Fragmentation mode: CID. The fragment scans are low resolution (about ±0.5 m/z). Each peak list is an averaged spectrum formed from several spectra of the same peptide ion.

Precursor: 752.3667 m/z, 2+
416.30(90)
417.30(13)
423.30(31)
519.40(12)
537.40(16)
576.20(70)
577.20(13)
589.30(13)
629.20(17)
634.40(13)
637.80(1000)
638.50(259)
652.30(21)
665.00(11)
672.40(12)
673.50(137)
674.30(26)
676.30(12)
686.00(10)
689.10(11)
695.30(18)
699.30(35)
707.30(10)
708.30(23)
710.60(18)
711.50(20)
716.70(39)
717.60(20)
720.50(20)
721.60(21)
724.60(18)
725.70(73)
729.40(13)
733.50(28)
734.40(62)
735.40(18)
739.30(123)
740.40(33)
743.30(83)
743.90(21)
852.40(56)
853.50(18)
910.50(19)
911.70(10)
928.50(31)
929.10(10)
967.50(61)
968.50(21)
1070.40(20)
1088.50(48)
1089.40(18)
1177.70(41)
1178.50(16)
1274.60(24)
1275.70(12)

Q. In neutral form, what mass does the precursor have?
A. With 1.00728 as the proton mass, (m/z − 1.00728) × 2 = 1502.719 Da.

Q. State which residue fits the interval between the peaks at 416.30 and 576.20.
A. Observed 159.90, residue mass 160.03, matched to cysteine (C) with carbamidomethylation.

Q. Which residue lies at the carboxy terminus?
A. Arginine (R)

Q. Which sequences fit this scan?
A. ASAPPIDIYC[+57.0215]PGSR (99%)

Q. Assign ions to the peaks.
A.
416.30  y4
417.30  y4 M+1
576.20  y5
577.20  y5 M+1
637.80  y11^2+
652.30  b7
673.50  y12^2+
739.30  y6
740.40  y6 M+1
743.30  prec-H2O^2+
852.40  y7
853.50  y7 M+1
928.50  b9
967.50  y8
968.50  y8 M+1
1088.50  b10
1089.40  b10 M+1
1177.70  y10
1178.50  y10 M+1
1274.60  y11
1275.70  y11 M+1

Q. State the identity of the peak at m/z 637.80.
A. Ion: y11^2+. m/z: 637.80. Corresponds to the last 11 residues (PPIDIYCPGSR), charge 2+.

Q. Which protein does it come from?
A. Chromatin-remodeling ATPase INO80 (ino80, O14148), residues 1343 to 1356.

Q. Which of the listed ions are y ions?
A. y4, y5, y6, y7, y8, y10, y11 and y12.